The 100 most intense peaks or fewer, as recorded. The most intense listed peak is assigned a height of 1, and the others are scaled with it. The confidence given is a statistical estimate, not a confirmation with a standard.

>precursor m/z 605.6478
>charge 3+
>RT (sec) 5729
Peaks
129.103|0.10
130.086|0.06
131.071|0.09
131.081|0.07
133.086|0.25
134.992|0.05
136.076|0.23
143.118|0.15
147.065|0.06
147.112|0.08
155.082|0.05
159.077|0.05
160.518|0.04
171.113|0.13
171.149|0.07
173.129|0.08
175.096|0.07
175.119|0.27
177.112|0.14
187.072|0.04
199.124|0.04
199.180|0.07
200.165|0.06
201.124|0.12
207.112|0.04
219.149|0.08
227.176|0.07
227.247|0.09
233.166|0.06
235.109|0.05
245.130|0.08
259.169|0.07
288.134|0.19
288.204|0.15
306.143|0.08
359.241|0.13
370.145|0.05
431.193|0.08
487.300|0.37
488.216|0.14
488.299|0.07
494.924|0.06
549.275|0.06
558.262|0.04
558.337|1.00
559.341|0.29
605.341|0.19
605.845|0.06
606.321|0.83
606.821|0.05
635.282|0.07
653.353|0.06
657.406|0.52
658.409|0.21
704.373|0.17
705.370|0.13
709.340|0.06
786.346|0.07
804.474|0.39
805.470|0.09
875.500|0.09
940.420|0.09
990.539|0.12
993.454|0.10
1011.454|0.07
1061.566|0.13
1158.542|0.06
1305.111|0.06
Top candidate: ASFFGPFADAFVAQALR (confidence 99%)
Formula: C87H123N21O22 | Error: +3.5 ppm | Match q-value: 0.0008 | From protein: Let-767 protein (WBGene00275219, A0A2A6BPF0)
What each peak is:
- a2, 131.081
- internal-VA-CO, 143.118
- internal-GP, 155.082
- b2, 159.077
- internal-VA, 171.113
- y1, 175.119
- internal-AD, 187.072
- internal-SF-CO, 207.112
- internal-SF, 235.109
- internal-PF, 245.130
- b3-H2O, 288.134
- y2, 288.204
- b3, 306.143
- y3, 359.241
- internal-PFAD, 431.193
- y4, 487.300
- y4 13C, 488.299
- y5, 558.337
- y5 13C, 559.341
- y12 2+, 653.353
- y6, 657.406
- y6 13C, 658.409
- y7, 804.474
- y7 13C, 805.470
- b9, 940.420
- y9, 990.539
- b10-H2O, 993.454
- b10, 1011.454
- y10, 1061.566

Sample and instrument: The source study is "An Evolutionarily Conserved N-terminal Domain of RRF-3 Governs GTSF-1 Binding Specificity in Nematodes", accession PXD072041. Species listed for the study: Caenorhabditis briggsae and Pristionchus pacificus. The sample: material: whole animals (gravid adults); genotype: wild type; treatment: IgG control (rabbit IgG); time: adult; extract: immunoprecipitation. Protein cleavage by trypsin. Spectra were acquired by HCD fragmentation; the instrument was Q Exactive Plus.